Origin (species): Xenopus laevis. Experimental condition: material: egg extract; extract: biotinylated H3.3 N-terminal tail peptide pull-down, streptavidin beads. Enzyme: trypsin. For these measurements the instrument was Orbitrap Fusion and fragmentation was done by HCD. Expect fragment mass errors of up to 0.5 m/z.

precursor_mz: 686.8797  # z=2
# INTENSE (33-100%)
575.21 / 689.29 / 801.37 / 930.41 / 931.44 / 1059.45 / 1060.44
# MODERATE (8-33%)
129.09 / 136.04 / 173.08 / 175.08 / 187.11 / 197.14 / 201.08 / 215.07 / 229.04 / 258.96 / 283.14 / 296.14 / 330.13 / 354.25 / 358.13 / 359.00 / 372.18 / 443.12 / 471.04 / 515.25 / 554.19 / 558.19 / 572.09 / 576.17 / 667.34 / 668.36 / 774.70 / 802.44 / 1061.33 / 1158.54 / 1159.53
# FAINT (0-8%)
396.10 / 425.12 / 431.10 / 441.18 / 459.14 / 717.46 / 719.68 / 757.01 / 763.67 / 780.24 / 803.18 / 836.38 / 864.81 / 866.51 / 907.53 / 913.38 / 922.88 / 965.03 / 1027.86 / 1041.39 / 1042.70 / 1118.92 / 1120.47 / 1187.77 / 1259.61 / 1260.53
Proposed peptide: LTVEEILPCLSR (near certain, 99%)
Molecular formula: C60H105N15O19S
Error: +1.2 ppm
Intensity explained: 64%
Bond coverage: 7 of 11
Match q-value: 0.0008
Observed mass: 1371.745 Da
Fragment ions: 175.08 = y1; 187.11 = a2; 197.14 = b2-H2O; 215.07 = b2; 296.14 = b3-H2O; 358.13 = y3-NH3; 425.12 = b4-H2O; 443.12 = b4; 554.19 = b5-H2O; 558.19 = y5-NH3; 572.09 = b5; 575.21 = y5; 576.17 = y5 iso1; 667.34 = b6-H2O; 780.24 = b7-H2O; 801.37 = y7; 802.44 = y7 iso1; 913.38 = y8-NH3; 930.41 = y8; 931.44 = y8 iso1; 1041.39 = y9-H2O; 1059.45 = y9; 1060.44 = y9 iso1; 1158.54 = y10; 1259.61 = y11; 1260.53 = y11 iso1